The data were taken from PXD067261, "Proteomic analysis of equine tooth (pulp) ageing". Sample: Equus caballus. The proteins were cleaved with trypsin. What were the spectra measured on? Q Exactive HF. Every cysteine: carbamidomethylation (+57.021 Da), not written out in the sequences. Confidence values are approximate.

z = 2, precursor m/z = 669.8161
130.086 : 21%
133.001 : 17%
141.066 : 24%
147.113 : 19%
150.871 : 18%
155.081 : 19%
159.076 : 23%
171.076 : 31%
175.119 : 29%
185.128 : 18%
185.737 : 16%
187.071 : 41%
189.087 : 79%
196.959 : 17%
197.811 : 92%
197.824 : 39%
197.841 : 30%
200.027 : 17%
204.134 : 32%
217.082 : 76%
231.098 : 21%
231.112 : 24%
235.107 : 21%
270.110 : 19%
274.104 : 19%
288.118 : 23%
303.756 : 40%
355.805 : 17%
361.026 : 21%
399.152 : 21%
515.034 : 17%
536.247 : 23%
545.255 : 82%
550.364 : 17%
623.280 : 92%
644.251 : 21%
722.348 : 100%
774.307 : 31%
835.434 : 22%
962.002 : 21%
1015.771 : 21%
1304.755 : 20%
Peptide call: SEGETIVSSNMGK
How sure: 0.99
Calculated monoisotopic mass: 1337.6133 Da | Mass error: +3.2 ppm | Share of listed intensity explained: 39% | Bond coverage: 8 of 12 | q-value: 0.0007 | Residues the ladder does not order: S1-E2, E4-T5, S9-M11
Peak assignments:
m/z 147.11: y1
m/z 204.13: y2
m/z 536.25: y5
m/z 623.28: y6
m/z 722.35: y7
m/z 835.43: y8
m/z 217.08: b2
m/z 274.10: b3
m/z 130.09: y1-NH3
m/z 189.09: a2
m/z 270.11: internal GET-H2O
m/z 288.12: internal GET